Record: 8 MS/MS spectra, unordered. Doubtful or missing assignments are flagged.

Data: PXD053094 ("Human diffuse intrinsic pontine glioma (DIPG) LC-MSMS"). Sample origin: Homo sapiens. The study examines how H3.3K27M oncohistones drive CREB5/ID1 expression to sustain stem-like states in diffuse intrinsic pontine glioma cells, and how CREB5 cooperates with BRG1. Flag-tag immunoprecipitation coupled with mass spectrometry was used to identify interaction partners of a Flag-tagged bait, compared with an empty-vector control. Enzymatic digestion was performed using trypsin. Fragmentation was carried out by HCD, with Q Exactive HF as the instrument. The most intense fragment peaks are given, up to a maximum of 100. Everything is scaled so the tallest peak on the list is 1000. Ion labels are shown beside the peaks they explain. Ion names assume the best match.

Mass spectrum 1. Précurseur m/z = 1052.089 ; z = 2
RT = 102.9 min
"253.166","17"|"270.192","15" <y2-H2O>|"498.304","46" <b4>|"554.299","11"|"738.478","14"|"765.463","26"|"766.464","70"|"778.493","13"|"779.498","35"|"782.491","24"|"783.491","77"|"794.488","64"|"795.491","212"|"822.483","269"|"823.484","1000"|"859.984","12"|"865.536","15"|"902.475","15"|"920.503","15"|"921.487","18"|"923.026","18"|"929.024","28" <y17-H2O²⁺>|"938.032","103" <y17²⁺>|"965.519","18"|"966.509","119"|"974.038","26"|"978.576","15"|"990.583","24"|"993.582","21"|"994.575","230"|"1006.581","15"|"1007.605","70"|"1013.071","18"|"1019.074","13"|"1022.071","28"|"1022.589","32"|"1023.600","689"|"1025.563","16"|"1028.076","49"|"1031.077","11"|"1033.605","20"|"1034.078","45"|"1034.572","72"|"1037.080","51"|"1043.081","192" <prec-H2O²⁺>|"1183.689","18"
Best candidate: IDLRPVLGEGVPILASFLR with a calcium ion in place of two protons (+37.947 Da) (unlocalised) - 40%; something unlisted - 60%

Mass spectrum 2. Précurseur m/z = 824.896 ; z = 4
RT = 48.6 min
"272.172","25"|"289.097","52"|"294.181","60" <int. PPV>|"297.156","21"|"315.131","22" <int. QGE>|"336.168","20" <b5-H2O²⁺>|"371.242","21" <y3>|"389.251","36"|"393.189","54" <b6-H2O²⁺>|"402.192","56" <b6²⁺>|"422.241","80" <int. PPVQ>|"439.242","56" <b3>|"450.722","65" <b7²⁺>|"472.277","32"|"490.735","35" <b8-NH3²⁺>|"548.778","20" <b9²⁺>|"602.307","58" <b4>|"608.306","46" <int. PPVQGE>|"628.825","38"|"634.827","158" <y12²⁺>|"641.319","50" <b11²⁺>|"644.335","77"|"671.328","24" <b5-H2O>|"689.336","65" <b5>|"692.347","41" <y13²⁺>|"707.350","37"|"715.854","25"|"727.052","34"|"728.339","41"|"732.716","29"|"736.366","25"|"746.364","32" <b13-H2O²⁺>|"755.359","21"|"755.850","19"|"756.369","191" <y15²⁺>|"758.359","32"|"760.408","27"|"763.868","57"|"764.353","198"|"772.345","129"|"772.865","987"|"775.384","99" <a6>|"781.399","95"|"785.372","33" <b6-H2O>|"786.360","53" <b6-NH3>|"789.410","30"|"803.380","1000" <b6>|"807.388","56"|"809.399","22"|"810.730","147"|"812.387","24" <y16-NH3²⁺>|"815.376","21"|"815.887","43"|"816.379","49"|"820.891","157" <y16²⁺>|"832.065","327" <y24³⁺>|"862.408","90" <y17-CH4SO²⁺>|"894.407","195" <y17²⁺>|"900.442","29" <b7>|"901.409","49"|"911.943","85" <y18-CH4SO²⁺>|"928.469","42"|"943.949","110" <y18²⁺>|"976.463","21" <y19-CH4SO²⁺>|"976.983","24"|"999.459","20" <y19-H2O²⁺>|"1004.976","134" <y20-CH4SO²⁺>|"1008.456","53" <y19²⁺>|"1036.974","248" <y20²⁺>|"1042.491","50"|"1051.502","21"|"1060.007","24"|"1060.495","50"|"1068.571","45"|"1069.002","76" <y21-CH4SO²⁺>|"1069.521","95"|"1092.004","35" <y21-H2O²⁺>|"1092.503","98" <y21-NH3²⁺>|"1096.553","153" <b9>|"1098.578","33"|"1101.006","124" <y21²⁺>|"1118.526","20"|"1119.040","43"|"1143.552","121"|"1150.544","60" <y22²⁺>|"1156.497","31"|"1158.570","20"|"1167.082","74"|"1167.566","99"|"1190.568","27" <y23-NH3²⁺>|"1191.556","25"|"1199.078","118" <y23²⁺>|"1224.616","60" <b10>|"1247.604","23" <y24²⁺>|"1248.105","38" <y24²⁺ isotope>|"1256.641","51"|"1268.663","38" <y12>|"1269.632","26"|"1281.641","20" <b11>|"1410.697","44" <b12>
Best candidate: [Carbamidomethyl]-RPQYSNPPVQGEVM[Oxidation]EGADNQGAGEQGRPVR - 70%; something unlisted - 30%

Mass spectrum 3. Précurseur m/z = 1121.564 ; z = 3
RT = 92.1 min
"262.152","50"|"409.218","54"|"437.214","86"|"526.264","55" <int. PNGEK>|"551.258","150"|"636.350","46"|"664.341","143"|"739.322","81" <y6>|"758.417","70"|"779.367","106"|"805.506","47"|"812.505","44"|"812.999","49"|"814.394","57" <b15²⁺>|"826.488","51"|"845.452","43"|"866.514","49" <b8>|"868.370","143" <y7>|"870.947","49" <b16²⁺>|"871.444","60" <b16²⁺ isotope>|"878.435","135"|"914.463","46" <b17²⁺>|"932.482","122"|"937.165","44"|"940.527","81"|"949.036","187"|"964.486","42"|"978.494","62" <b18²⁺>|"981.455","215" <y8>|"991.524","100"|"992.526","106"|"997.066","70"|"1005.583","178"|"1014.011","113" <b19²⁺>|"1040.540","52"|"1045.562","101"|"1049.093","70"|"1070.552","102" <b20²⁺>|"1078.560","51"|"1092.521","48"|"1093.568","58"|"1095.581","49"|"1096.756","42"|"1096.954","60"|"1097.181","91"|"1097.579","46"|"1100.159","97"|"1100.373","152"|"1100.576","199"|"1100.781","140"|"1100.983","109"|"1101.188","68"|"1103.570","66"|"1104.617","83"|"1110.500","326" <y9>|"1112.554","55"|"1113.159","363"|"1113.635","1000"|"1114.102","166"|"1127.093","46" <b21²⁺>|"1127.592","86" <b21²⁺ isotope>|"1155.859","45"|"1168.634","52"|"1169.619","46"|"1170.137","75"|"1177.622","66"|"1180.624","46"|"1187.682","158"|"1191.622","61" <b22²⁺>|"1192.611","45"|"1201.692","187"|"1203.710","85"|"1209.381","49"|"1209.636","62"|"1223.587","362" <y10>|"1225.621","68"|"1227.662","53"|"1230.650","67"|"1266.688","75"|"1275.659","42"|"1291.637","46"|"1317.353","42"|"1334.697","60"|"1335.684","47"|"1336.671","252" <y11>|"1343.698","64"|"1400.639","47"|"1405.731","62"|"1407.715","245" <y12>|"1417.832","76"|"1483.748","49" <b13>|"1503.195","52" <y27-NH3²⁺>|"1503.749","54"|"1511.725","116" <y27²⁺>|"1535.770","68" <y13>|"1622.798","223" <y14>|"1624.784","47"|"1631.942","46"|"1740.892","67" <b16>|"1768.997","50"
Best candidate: IVKPNGEKPDEFESGISQALLELEM[Dioxidation]NSDLK - 35%; something unlisted - 65%

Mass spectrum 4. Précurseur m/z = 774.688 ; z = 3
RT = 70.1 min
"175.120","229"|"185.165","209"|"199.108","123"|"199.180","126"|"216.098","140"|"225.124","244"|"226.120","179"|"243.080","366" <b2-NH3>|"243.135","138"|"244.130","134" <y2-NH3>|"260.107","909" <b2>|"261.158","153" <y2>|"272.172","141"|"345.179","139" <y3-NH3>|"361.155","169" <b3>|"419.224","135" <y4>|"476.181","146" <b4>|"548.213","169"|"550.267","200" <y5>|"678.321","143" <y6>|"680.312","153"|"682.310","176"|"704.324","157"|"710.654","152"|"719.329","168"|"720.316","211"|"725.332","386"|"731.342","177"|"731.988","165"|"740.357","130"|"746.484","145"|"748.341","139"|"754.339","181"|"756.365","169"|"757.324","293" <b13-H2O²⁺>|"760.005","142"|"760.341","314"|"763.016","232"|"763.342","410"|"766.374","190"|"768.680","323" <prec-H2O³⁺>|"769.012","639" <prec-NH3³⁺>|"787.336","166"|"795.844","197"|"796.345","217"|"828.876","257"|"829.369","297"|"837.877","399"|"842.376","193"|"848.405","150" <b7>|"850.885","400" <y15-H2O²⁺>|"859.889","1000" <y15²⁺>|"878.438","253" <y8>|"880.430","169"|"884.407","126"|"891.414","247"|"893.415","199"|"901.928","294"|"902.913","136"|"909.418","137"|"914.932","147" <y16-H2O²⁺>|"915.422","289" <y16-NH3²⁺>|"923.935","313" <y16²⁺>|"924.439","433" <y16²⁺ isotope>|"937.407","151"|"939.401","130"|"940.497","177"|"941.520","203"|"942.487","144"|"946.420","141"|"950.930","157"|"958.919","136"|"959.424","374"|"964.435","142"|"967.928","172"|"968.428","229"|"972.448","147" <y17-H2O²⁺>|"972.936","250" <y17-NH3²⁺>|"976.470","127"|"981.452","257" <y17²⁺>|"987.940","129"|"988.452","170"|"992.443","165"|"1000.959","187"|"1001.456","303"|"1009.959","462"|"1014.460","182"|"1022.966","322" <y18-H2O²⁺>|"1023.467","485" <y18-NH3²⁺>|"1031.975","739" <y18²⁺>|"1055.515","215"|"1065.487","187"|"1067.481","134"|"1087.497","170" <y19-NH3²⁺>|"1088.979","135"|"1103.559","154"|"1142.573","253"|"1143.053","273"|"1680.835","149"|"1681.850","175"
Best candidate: MQTDKPFDQTTISLQMGTNK with a calcium ion in place of two protons (+37.947 Da); the site is not settled - 90%
Source protein: Calponin-3 (CNN3, Q15417); Position in protein: 193-212

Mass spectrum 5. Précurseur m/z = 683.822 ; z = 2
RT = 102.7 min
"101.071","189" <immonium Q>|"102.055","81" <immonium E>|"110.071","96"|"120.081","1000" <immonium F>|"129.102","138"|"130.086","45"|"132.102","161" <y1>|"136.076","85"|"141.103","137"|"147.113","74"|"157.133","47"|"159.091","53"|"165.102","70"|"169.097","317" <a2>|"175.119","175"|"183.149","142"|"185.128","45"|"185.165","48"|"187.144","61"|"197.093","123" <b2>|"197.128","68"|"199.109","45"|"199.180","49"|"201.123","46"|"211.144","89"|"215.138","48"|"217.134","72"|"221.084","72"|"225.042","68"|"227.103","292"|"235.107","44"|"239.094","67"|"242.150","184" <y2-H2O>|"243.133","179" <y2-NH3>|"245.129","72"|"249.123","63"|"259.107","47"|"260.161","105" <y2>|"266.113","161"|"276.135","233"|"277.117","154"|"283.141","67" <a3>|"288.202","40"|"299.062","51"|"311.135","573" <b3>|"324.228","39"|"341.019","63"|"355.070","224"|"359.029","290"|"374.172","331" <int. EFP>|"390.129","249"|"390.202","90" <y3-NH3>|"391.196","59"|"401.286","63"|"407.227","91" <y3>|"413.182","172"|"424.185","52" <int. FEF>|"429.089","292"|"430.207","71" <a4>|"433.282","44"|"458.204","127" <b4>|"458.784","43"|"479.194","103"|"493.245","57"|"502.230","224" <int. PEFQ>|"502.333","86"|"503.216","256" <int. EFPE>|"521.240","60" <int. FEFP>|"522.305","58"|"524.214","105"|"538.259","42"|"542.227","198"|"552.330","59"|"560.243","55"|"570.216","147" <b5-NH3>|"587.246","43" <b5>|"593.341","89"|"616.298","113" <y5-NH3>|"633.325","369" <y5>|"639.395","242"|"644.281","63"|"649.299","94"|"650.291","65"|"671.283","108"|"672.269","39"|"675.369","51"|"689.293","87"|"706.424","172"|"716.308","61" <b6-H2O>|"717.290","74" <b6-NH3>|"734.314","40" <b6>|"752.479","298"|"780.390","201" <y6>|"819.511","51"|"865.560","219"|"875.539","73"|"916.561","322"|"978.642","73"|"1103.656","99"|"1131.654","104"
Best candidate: D[Dehydrated]VNFEFPEFQL - 90%
Molecular formula: C66H87N13O19; Explained intensity: 41%; Source protein: Small ribosomal subunit protein eS7 (RPS7, P62081); Position in protein: 184-194

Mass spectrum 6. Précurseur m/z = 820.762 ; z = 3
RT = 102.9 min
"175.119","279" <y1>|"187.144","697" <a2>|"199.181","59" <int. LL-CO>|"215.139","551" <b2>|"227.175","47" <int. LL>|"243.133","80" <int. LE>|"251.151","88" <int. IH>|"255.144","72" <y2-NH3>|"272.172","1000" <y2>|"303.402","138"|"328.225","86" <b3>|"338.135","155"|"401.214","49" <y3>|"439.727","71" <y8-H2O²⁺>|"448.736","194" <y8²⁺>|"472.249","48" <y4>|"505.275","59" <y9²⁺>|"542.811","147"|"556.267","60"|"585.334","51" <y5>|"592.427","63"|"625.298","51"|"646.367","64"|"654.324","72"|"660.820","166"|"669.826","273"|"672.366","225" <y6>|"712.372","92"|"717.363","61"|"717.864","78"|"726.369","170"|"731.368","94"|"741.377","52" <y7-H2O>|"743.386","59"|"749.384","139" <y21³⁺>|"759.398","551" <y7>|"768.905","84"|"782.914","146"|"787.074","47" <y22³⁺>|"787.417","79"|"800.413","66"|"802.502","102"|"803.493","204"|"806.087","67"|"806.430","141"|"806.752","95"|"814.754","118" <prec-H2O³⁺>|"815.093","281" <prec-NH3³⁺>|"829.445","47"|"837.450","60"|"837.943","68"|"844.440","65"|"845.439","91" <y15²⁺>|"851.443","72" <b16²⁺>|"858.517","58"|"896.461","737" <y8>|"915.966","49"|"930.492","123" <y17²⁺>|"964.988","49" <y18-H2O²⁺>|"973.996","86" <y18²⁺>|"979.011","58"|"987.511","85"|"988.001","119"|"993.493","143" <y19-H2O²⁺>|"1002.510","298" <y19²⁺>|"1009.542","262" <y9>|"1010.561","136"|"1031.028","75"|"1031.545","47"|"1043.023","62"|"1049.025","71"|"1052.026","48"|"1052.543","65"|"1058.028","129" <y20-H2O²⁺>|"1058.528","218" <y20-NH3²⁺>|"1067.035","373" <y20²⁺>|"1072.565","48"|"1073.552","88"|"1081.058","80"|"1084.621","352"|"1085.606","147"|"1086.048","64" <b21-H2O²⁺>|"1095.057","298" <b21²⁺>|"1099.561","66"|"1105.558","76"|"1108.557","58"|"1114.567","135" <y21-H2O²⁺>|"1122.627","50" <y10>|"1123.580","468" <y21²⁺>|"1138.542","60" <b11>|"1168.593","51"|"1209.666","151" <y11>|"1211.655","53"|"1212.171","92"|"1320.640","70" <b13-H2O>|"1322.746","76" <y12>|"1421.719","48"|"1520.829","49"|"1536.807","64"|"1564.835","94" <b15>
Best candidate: TLLEGSGLESIISIIHSSLAEPR, carrying a calcium ion in place of two protons (+37.947 Da) at an undetermined site - 90%
Source protein: Fatty acid synthase (FASN, P49327); Position in protein: 2483-2505

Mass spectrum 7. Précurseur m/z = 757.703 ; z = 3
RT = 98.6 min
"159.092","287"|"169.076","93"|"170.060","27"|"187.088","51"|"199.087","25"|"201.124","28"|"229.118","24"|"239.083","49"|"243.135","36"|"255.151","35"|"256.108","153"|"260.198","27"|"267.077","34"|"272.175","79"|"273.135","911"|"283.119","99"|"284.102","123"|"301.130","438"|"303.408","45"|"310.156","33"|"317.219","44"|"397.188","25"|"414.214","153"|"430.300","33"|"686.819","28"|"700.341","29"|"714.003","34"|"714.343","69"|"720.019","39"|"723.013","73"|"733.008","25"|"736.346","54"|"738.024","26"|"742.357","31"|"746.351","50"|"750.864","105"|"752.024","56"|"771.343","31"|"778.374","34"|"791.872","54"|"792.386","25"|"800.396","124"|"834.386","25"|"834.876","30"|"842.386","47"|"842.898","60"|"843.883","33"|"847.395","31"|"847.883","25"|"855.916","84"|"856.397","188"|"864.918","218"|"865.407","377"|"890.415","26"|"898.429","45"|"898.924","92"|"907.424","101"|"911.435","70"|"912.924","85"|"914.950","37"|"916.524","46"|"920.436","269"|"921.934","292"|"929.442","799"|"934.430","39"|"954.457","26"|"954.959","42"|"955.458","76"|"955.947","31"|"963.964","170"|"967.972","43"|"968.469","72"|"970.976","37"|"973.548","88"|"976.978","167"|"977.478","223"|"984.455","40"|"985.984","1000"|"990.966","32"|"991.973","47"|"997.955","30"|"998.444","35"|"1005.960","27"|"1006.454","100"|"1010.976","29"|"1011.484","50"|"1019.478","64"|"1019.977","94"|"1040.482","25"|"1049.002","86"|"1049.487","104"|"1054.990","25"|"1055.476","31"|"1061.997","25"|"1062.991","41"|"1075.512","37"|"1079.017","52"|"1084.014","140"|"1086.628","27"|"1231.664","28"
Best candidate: none found

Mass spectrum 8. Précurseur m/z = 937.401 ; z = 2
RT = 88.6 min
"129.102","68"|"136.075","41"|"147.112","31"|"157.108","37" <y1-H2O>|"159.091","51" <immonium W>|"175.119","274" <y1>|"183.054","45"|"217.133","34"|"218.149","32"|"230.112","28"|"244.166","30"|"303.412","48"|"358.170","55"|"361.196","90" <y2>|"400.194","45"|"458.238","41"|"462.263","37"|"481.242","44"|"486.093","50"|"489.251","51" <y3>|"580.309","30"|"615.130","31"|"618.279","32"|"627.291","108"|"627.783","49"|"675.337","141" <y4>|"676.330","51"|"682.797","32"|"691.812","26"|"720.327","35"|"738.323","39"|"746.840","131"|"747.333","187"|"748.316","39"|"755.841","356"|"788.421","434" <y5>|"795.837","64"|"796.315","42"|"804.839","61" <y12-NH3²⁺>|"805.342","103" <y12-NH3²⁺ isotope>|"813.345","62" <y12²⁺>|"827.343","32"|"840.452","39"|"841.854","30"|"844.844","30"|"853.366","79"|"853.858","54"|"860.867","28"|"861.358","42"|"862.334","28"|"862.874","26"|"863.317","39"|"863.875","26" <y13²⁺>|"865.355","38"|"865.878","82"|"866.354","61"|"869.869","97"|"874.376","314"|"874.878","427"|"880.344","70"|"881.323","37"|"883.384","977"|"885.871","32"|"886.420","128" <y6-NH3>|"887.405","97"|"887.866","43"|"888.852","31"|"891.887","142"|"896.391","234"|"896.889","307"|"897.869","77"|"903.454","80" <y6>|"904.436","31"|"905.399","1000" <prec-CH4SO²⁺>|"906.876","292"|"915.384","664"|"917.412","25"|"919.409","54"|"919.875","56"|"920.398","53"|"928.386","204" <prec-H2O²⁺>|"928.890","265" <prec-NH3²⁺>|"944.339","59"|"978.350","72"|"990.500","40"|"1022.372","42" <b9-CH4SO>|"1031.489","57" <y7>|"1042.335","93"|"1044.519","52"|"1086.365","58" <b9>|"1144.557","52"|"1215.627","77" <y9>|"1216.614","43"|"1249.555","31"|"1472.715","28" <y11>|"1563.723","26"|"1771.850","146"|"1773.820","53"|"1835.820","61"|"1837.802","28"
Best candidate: M[Oxidation]TDQEAIQDLWQWR with a potassium ion in place of a proton (+37.956 Da) (unlocalised) - 90%
Source protein: Nucleophosmin (NPM1, P06748); Position in protein: 278-291